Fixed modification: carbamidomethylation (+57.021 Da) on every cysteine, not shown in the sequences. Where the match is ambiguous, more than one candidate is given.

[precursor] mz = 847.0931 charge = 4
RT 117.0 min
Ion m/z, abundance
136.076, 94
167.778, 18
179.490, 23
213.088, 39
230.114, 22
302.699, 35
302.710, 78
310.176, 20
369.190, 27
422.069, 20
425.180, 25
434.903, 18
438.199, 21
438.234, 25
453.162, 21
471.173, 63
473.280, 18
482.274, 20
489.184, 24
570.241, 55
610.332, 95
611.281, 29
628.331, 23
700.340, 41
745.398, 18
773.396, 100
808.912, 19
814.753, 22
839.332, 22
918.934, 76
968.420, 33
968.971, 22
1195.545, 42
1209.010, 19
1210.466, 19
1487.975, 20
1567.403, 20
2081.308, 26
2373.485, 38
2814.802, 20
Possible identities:
1. RPDIQYPDAT[Phospho]DEDIT[Phospho]SHMESEELN[Deamidated]GAYK - 85%
2. something else - 15%
Elemental formula: C136H207N35O60P2S; Monoisotopic mass: 3384.3418 Da; Organism: Homo sapiens; Observed mass: 3384.343 Da; Order not fixed by the main ion series: R1-D3, P7-N24, G25-A26, Y27-K28
Fragment assignments: 310.176 = y2; 438.234 = y4; 369.190 = b3; 482.274 = b4; 610.332 = b5; 773.396 = b6; 968.420 = y17-H3PO4++; 745.398 = a6; 136.076 = imm. Y

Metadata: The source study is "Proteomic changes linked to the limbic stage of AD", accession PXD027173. In terms of species, the sample is from Homo sapiens. Experimental condition: material: brain tissue, hippocampal formation; clinical group: Alzheimer's disease (Braak stage III-IV); extract: Fe(III)-IMAC phosphopeptide enrichment. The protease used was trypsin. MS instrument: Q Exactive HF | fragmentation: HCD.